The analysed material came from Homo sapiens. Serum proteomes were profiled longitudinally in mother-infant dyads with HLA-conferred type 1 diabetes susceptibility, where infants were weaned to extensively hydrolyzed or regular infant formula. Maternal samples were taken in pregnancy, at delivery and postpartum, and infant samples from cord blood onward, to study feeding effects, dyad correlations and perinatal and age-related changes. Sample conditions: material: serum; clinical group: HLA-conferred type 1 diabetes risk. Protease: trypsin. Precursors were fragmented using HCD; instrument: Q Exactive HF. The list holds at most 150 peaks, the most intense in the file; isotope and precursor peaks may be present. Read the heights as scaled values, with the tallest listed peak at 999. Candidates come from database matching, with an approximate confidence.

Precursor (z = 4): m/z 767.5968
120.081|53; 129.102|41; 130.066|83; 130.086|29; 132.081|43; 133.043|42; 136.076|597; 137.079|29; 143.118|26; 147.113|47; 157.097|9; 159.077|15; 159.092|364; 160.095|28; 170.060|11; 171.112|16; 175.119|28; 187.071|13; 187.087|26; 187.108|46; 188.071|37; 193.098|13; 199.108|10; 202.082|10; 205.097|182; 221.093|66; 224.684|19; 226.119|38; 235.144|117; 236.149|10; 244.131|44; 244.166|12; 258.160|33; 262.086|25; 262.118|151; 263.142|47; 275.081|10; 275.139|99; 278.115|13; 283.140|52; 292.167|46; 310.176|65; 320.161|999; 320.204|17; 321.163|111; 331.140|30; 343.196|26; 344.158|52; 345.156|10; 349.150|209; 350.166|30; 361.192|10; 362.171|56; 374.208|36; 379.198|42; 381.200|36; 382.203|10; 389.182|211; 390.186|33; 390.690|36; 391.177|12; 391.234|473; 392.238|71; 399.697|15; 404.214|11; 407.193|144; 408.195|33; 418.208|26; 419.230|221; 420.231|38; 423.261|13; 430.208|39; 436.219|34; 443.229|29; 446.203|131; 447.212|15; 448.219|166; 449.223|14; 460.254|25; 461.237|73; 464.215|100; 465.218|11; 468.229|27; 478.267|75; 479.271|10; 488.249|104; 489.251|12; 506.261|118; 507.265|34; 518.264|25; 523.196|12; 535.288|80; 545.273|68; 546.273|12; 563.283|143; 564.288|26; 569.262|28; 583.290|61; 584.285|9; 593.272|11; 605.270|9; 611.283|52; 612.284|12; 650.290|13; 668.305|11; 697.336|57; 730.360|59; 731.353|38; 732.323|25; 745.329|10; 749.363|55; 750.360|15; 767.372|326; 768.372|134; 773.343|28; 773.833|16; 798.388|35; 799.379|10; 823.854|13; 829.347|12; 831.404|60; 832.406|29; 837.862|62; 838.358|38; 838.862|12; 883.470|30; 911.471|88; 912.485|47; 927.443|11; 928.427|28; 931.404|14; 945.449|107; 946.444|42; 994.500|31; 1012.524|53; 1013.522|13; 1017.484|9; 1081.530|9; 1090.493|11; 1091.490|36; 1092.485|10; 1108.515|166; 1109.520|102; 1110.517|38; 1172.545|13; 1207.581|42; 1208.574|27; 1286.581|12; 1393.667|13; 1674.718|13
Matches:
1. RSHSTQTLTC(cam)NSDGEWVYNTFC(cam)IYK	99%
PTMs: carbamidomethylation on C10 and carbamidomethylation on C22
Chemical formula: C132H195N37O44S2
Error: -0.6 ppm
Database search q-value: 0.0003
From protein: C4b-binding protein alpha chain (C4BPA, P04003)
Residues: 87-111
Organism: Homo sapiens
Measured neutral mass: 3066.358 Da
Cleavage: one end was not made by the enzyme
Stretches of unproven order: R1-H3, T5-Q6, S12-G14
Fragment assignments: 120.08 (F immonium) | 129.10 (y1-H2O) | 130.09 (y1-NH3) | 133.04 (C(cam) immonium) | 136.08 (Y immonium) | 137.08 (Y immonium M+1) | 147.11 (y1) | 159.09 (W immonium) | 160.10 (W immonium M+1) | 292.17 (y2-H2O) | 310.18 (y2) | 343.20 (internal-QTL) | 381.20 (b3) | 382.20 (b3 M+1) | 390.69 (b7-H2O++) | 399.70 (b7++) | 423.26 (y3) | 468.23 (b4) | 523.20 (internal-NTFC(cam)) | 583.29 (y4) | 697.34 (b6) | 730.36 (y5) | 773.34 (b14++) | 798.39 (b7) | 829.35 (b15-NH3++) | 831.40 (y6) | 832.41 (y6 M+1) | 837.86 (b15++) | 838.36 (b15++ M+1) | 838.86 (b15++ M+2) | 883.47 (a8) | 911.47 (b8) | 927.44 (y7-H2O) | 928.43 (y7-NH3) | 945.45 (y7) | 946.44 (y7 M+1) | 994.50 (b9-H2O) | 1012.52 (b9) | 1013.52 (b9 M+1) | 1090.49 (y8-H2O) | 1091.49 (y8-NH3) | 1092.49 (y8-NH3 M+1) | 1108.52 (y8) | 1109.52 (y8 M+1) | 1110.52 (y8 M+2) | 1172.55 (b10) | 1207.58 (y9) | 1286.58 (b11) | 1393.67 (y10) | 1674.72 (b15)